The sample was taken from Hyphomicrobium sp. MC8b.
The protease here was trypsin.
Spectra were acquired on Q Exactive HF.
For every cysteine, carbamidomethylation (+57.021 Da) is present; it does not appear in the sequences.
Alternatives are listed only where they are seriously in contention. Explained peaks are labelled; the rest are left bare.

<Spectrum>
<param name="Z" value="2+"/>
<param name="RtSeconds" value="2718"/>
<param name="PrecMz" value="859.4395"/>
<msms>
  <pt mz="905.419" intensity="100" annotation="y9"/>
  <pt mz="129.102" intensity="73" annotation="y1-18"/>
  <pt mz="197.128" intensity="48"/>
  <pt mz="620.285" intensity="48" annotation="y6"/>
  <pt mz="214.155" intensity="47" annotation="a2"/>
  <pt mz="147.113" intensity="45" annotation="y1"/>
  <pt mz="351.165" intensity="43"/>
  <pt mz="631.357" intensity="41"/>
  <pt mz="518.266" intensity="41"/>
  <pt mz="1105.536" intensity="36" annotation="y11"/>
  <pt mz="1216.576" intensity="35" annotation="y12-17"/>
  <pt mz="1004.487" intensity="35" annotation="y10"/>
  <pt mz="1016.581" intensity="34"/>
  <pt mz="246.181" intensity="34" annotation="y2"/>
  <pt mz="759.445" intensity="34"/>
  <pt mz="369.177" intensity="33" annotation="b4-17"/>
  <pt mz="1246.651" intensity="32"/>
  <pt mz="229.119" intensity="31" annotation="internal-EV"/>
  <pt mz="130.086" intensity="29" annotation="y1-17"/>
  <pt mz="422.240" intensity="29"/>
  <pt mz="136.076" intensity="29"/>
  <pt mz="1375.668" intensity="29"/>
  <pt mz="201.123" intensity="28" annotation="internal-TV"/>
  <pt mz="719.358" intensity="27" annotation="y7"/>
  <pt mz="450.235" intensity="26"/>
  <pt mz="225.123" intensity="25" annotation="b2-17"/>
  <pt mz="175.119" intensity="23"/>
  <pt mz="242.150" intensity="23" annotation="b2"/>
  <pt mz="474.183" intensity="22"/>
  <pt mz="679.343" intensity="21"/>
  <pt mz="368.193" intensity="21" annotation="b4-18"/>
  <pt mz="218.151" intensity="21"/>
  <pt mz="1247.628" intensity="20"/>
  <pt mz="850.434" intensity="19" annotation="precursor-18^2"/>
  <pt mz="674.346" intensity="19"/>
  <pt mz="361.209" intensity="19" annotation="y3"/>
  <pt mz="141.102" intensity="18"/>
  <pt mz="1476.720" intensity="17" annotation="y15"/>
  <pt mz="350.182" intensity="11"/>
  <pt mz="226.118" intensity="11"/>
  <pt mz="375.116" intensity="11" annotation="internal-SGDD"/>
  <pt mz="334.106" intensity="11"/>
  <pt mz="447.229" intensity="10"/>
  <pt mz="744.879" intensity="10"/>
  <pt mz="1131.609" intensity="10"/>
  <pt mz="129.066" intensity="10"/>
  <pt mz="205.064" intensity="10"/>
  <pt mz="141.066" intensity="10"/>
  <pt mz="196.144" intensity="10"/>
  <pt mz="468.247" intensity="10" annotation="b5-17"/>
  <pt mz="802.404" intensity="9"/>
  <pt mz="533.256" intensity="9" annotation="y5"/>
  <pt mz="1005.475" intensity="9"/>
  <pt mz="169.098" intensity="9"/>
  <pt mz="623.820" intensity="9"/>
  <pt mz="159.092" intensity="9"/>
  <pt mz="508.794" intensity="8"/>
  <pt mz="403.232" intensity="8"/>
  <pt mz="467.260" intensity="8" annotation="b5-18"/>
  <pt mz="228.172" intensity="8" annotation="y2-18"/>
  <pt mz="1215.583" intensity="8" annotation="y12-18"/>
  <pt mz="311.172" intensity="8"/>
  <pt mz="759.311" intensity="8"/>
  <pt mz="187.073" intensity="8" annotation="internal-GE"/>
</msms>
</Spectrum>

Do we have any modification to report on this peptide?
No, none.

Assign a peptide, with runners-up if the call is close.
QLGSVQTVGEVSGDDVK (0.90)

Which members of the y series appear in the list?
y1, y2, y3, y5, y6, y7, y9, y10, y11 and y15.

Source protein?
MarR family transcriptional regulator (HYPDE_33043, N0BCM3, Hyphomicrobium denitrificans), residues 126 to 142.

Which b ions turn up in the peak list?
b2.